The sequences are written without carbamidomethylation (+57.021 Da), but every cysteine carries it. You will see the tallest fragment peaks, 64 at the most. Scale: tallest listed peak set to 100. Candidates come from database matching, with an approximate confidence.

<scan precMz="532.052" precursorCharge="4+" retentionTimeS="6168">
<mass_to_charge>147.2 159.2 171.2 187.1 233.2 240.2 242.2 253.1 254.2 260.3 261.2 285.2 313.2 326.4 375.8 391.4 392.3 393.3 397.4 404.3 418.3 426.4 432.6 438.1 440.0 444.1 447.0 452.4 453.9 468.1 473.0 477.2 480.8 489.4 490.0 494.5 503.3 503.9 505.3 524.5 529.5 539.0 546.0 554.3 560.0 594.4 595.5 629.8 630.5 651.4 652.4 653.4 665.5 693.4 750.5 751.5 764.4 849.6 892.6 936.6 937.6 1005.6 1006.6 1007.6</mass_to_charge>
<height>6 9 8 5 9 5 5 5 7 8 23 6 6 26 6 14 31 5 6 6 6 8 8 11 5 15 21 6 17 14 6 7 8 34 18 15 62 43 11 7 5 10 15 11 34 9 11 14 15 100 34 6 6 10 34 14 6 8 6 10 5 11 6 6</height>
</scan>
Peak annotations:
147.2	y1
260.3	y2
554.3	y4
651.4	y5
326.4	y5++
750.5	y6
375.8	y6++
849.6	y7
936.6	y8
253.1	b2
594.4	b6
693.4	b7
764.4	b8
418.3	b9++
892.6	b10
447.0	b10++
1005.6	b11
503.3	b11++
560.0	b12++
595.5	b13++
242.2	y2-H2O
477.2	b5-H2O
494.5	b11-H2O++
629.8	b14-H2O++
438.1	b10-H2O++ or b4
652.4	y5 iso1
751.5	y6 iso1
937.6	y8 iso1
1006.6	b11 iso1
Call: HDGKGVVAAGLIASVVPFM(ox)LK
Estimated probability: 99%
Modified residues: oxidation on M19
Chemical formula: C97H161N25O26S
Calculated monoisotopic mass: 2124.1765 Da
Bonds covered: 15 of 20
Observed mass: 2124.179 Da
Order taken from the database: H1-D2, G3-V6, F18-M19

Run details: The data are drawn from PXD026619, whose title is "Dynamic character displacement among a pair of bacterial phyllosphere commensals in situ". The study's record names Rhizobium sp. Leaf68 and Sphingomonas sp. Leaf257. Cell pellets lysed in urea with sonication, reduced, alkylated, trypsin digested, C18 desalted; analysed by nanoUPLC on Orbitrap Fusion Tribrid, 3% ACN/0.1% FA resolubilization. Protease: trypsin. Tandem mass spectra were obtained on Orbitrap Fusion by means of HCD fragmentation. Expect fragment mass errors of up to 0.5 m/z.